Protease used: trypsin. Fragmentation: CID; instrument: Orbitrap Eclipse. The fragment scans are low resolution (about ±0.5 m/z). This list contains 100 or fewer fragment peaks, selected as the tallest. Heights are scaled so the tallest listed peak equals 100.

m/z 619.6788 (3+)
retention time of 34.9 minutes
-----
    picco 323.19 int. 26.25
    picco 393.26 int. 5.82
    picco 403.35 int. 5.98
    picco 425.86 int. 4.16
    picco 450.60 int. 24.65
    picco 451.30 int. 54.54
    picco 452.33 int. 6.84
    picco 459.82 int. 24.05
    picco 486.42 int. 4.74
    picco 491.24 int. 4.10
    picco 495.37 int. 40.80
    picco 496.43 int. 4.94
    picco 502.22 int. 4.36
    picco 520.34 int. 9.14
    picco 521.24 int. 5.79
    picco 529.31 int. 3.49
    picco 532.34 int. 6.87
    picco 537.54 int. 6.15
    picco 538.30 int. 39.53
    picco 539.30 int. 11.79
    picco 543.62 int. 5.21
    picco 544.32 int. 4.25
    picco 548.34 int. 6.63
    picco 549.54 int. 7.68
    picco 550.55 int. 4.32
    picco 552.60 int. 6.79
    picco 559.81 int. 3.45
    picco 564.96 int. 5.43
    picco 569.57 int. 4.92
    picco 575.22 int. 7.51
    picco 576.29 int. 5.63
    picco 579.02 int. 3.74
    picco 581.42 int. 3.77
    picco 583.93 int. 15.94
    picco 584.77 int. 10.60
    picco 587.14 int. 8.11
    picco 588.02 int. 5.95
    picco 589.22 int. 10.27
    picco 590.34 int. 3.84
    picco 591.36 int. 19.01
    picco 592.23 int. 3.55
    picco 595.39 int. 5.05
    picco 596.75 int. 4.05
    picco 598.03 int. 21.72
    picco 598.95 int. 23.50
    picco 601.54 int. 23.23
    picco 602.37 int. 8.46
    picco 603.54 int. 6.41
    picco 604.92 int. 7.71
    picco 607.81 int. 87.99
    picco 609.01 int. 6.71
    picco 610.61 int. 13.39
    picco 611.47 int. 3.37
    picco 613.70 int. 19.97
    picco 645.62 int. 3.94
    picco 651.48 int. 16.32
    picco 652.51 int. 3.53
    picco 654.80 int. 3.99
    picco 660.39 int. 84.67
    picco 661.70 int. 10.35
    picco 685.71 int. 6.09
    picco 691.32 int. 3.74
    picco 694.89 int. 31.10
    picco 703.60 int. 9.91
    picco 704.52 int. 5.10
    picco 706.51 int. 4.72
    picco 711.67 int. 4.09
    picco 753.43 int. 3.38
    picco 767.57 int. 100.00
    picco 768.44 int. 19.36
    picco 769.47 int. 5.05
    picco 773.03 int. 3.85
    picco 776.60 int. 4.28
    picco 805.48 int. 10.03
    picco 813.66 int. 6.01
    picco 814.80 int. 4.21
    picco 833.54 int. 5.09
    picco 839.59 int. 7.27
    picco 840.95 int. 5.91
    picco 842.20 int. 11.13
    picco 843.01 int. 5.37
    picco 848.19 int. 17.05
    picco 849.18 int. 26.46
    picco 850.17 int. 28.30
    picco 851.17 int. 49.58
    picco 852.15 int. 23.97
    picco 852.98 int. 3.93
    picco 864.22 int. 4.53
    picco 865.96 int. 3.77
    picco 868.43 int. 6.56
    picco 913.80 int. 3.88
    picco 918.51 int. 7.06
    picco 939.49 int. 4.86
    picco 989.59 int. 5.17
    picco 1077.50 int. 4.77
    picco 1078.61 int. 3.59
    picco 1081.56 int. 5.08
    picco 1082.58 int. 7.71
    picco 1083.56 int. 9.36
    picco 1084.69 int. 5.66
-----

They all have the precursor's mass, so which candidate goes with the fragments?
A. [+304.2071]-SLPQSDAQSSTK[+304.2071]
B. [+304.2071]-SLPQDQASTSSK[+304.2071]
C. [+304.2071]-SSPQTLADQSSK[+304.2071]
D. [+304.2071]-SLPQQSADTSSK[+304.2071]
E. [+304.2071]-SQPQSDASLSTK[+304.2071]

C, peptide [+304.2071]-SSPQTLADQSSK[+304.2071].

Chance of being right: 99%
Interpreted peaks: y1 or a2 (451.30), b6++ (459.82), b7++ (495.37), y2-H2O (520.34), y2 (538.30), y2 M+1 (539.30), a3 (548.34), b9-H2O++ (607.81), prec-H2O+++ (613.70), b10-H2O++ (651.48), b10++ (660.39), b11-H2O++ (694.89), y4 (753.43), b5 (805.48), y5 (868.43), b6 (918.51), y6 (939.49), b7 (989.59)